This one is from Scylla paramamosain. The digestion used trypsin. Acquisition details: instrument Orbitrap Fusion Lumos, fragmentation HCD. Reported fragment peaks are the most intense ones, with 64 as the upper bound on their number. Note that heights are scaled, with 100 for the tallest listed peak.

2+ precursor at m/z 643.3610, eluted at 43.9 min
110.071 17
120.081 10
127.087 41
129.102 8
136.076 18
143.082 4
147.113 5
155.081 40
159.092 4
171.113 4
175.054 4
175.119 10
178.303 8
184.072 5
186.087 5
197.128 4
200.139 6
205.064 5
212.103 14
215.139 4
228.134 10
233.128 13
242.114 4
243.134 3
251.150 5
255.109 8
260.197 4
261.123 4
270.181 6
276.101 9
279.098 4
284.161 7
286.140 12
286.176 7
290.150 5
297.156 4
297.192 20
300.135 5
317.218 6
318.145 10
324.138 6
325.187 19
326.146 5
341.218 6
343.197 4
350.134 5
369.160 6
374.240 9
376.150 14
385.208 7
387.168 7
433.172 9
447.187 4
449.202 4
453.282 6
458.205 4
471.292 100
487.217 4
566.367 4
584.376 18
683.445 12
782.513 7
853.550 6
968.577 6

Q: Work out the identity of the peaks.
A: y1+ +K (147.113); y2+ +L (260.197); y3+ +G (317.218); y4+ +G (374.240); y5+ +P (471.292); y6+ +L (584.376); y7+ +V (683.445); y8+ +V (782.513); y9+ +A (853.550); y10+ +D (968.577); b2+ +GP (155.081); b3+ +Y (318.145); b4+ +D (433.172); y1-H2O+ (129.102); b3-H2O+ (300.135); a2+ (127.087); a3+ (290.150); AV internal (171.113); PGG internal (212.103); GGL internal (228.134); PY-CO internal (233.128); PY internal (261.123); AVV internal (270.181); YD internal (279.098); DAV internal (286.140); LPGG internal (325.187); YDA internal (350.134); PYD internal (376.150); DAVV internal (385.208); PYDA internal (447.187); YDAV internal (449.202); imm Y (136.076)

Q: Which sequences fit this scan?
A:
1. GPYDAVVLPGGLK (99%)

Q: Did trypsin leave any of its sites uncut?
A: The peptide contains none.